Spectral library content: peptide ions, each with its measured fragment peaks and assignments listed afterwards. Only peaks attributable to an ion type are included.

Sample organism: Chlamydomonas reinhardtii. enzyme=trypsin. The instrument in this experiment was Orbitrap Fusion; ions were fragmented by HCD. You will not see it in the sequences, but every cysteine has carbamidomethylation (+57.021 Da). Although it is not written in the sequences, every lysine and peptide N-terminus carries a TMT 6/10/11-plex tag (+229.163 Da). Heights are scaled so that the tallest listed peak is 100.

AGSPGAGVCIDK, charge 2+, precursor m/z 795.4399
230.170 78 intact tag
273.214 14 a1
301.207 23 b1
358.231 16 b2
376.276 100 y1
417.267 21 a3
445.261 69 b3
491.303 20 y2
573.320 13 y9^2+
670.379 19 b6
727.397 16 b7
764.416 35 y4
786.441 32 prec-H2O^2+
826.460 23 b8
920.510 31 y6
986.487 17 b9
1048.572 13 y8
1099.584 10 b10
1145.622 96 y9
1214.606 88 b11
1232.632 22 y10
1289.672 30 y11
Chance of being right: 0.99